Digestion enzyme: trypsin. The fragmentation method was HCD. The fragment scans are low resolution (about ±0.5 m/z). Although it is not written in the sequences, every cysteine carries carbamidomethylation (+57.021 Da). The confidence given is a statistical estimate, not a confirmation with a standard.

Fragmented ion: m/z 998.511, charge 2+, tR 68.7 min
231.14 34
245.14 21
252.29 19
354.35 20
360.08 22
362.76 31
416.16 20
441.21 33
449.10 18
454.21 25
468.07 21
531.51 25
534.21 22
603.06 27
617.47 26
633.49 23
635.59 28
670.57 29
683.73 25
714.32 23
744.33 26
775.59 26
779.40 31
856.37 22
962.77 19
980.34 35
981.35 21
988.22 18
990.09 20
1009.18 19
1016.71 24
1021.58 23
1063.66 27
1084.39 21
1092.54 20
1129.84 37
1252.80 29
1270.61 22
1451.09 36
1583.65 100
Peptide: TLGAANTTYSGIAPGSYPVR - 60%; alternatively anything else - 40%
Peak annotations: 534.21 is y4+; 775.59 is y7+; 1016.71 is y10+; 980.34 is b10+; 354.35 is y3-NH3+; 962.77 is b10-H2O+; 981.35 is b10+ M+1